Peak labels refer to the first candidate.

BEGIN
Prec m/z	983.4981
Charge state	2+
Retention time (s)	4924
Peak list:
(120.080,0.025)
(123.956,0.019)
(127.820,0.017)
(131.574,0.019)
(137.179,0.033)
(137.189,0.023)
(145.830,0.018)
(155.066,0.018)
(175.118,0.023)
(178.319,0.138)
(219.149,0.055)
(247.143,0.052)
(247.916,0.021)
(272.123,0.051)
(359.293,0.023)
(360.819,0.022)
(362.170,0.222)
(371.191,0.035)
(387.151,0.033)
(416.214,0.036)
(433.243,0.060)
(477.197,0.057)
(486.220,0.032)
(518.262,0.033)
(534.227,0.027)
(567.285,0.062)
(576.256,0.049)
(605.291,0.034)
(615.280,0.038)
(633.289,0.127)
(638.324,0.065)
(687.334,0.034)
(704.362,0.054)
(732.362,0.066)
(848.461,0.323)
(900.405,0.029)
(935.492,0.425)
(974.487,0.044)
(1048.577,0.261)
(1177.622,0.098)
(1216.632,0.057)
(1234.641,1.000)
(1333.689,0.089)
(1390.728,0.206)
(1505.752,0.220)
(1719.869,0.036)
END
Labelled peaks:
m/z 120.08: imm F
m/z 175.12: y1
m/z 219.15: a2
m/z 247.14: b2
m/z 272.12: int. VDG
m/z 362.17: b3
m/z 371.19: int. VDGV
m/z 387.15: int. DVDG
m/z 477.20: int. FDVD
m/z 567.29: y5
m/z 605.29: a6
m/z 615.28: b6-H2O
m/z 633.29: b6
m/z 638.32: y6
m/z 704.36: a7
m/z 732.36: b7
m/z 848.46: y8
m/z 900.41: b9-H2O
m/z 935.49: y9
m/z 974.49: parent-H2O^2+
m/z 1048.58: y10
m/z 1177.62: y11
m/z 1216.63: y12-H2O
m/z 1234.64: y12
m/z 1390.73: y14
m/z 1505.75: y15
m/z 1719.87: y17
First choice: VFDVDGVGELSPIASAYAR [secure]
Modifications: none | Intensity explained: 84% | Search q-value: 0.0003 | Order not fixed by the main ion series: V1-F2, P12-I13, S15-A18

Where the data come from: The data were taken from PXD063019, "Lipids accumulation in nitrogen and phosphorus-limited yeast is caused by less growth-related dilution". The study covers Yarrowia lipolytica and Rhodotorula toruloides. Recorded for this sample: strain: IFO0880; material: cells; method: label-free data-dependent acquisition, Orbitrap Fusion Lumos. The digestion used trypsin. Note that fragmentation was by HCD.